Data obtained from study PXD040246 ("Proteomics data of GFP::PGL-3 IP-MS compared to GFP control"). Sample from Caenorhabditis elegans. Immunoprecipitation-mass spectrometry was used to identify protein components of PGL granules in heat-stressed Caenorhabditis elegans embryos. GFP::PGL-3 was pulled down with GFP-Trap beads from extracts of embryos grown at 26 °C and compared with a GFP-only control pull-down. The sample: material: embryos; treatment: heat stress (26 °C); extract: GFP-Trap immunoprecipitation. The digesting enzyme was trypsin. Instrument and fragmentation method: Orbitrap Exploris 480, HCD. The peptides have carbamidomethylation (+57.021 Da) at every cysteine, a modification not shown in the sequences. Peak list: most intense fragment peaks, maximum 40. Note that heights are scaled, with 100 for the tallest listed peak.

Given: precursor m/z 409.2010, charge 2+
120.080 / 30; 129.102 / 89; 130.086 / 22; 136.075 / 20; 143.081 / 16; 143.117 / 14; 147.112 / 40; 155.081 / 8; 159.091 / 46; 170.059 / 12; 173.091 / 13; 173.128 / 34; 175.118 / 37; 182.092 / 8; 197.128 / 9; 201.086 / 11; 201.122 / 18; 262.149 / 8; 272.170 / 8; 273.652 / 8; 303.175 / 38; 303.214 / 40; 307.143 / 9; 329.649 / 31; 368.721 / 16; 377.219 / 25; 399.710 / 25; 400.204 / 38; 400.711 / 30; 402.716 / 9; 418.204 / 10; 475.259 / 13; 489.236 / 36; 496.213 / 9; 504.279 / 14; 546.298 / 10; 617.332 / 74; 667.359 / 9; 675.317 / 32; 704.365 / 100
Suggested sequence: AAWADQR, 98%
Modified residues: none
Precursor error: -0.5 ppm
Backbone bonds with an ion: 5 of 6
Residues the ladder does not order: none
Peak labels:
* 175.118 = y1
* 303.175 = y2
* 418.204 = y3
* 489.236 = y4
* 675.317 = y5
* 143.081 = b2
* 400.204 = b4
* 329.649 = y5-NH3^2
* 159.091 = immonium W